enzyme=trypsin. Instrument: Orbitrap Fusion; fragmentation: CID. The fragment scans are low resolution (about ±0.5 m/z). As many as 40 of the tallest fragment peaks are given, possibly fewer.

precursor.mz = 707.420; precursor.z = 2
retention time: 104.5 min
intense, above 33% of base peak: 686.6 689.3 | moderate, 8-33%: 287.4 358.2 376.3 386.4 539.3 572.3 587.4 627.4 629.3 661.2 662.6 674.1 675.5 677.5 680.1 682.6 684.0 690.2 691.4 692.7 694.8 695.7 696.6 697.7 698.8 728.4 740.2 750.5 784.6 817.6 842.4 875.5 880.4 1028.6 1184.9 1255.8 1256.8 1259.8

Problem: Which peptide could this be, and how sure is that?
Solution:
1. (tmt)-GVWGVFYK(tmt) (confident, 99%)

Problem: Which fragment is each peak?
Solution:
m/z 287.4: b(1)
m/z 358.2: a(2) or y(1)-H2O
m/z 376.3: y(1)
m/z 386.4: b(2)
m/z 539.3: y(2)
m/z 572.3: b(3)
m/z 629.3: b(4)
m/z 686.6: y(3)
m/z 728.4: b(5)
m/z 842.4: y(5)
m/z 875.5: b(6)
m/z 1028.6: y(6)

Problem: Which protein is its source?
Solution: Protein kish-B (TMEM167B, Q9NRX6), residues 40 to 47.

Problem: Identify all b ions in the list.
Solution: b1, b2, b3, b4, b5 and b6.

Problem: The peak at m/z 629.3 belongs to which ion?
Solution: The peak at m/z 629.3 comes from b(4), that is, the first 4 residues (GVWG), charge 1+.

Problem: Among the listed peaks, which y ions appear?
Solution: y1, y2, y3, y5 and y6.